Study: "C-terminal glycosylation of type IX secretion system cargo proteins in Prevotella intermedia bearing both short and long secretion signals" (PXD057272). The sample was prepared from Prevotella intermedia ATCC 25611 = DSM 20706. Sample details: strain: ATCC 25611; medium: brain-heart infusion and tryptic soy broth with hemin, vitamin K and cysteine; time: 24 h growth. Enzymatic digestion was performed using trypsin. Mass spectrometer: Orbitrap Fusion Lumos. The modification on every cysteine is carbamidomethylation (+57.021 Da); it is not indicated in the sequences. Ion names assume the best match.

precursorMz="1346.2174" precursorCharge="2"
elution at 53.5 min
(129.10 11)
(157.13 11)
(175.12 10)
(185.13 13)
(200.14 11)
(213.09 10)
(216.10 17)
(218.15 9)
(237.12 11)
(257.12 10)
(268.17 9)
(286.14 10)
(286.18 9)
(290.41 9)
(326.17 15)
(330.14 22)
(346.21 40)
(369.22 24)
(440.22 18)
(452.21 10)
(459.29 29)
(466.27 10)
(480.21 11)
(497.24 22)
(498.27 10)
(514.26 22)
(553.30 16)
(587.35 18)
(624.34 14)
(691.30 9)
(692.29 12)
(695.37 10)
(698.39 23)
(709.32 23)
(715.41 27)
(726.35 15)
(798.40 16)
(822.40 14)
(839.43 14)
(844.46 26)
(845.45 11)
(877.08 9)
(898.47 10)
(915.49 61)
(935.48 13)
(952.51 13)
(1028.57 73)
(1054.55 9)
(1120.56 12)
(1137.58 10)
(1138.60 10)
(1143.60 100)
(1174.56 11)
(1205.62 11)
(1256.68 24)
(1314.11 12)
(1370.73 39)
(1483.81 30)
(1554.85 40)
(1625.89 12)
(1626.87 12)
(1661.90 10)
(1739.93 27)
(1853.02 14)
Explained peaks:
  218.15 y2
  346.21 y4
  459.29 y5
  587.35 y6
  715.41 y7
  844.46 y8
  915.49 y9
  1028.57 y10
  1143.60 y11
  1256.68 y12
  1370.73 y13
  1483.81 y14
  1554.85 y15
  1625.89 y16
  1739.93 y17
  1853.02 y18
  185.13 b2
  286.18 b3
  514.26 b5
  726.35 b7
  839.43 b8
  952.51 b9
  1137.58 b11
  129.10 y1-18
  200.14 y2-18
  698.39 y7-17
  268.17 b3-18
  497.24 b5-17
  709.32 b7-17
  822.40 b8-17
  935.48 b9-17
  1120.56 b11-17
  157.13 a2
  213.09 internal-PD
  216.10 internal-TN
  257.12 internal-QQ
  326.17 internal-PDL
  330.14 internal-TNN
  440.22 internal-NPDL
  553.30 internal-PDLLN
  624.34 internal-PDLLNA
Rank 1: ALTNNPDLLNAALNIDIAEQQLGAAK
ID confidence: very high
Elemental formula: C116H195N33O40
Theoretical neutral mass: 2690.4239 Da
Intensity explained: 78%
Backbone bonds with an ion: 20 of 25
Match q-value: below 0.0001
Observed mass: 2690.420 Da
Order not shown by the fragments: A1-L2, P6-D7, G23-A24, A25-K26